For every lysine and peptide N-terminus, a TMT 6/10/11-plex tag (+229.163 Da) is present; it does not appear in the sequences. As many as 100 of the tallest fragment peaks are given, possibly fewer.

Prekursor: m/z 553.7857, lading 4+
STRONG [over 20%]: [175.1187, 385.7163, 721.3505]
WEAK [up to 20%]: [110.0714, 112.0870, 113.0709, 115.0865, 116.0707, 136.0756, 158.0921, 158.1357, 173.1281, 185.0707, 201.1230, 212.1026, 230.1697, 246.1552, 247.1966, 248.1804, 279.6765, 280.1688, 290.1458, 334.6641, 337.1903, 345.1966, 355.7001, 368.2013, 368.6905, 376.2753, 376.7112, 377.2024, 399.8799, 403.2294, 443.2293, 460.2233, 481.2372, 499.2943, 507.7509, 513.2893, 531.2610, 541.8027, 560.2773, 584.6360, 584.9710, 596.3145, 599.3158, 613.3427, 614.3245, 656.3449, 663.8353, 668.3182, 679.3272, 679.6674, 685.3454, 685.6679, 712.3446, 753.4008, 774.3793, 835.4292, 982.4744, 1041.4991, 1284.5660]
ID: DDAHKGDEDPNRLN[Deamidated]R via the M+1 peak (high, 90%)
Modified residues: deamidation on N14
Formula: C85[13C]8H149N27[15N]2O33
Explained intensity: 80%
Backbone bonds with an ion: 14 of 14
From protein: Antigen UB05 (Q38G73)
Position in protein: 101-115
Order not fixed by the main ion series: none
Matched peaks:
385.7163 → y6++
721.3505 → b9++
175.1187 → y1
110.0714 → imm. H
599.3158 → b7++
230.1697 → tag ion
460.2233 → b2
596.3145 → int PNRLN[Deamidated]
377.2024 → y6-NH3++
507.7509 → y8++
663.8353 → b8++
656.3449 → y5-NH3
584.9710 → y13+++ M+1
679.6674 → b14+++
345.1966 → b1
513.2893 → b5++
399.8799 → b7+++
668.3182 → b4
531.2610 → b3
112.0870 → imm. R-NH3
443.2293 → y7++
481.2372 → b9+++
584.6360 → y13+++
712.3446 → b9-H2O++
753.4008 → y6-NH3
368.2013 → int PNR
337.1903 → y5++
403.2294 → y3
158.0921 → y1-NH3
280.1688 → y4++
212.1026 → int PN
334.6641 → b4++
541.8027 → b6++
290.1458 → y2

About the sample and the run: Source species: Plasmodium falciparum. Sample conditions: material: schizont-infected erythrocytes; genotype: PfAIP-2xFKBP-GFP with mCherry-FRB-BirA* ligase; extract: streptavidin enrichment of biotinylated proteins; method: TMT labelling, nanoLC-MS/MS Q Exactive Plus, positive DDA; mixed samples: rapalog-treated and untreated. The protein sample was treated with trypsin for digestion.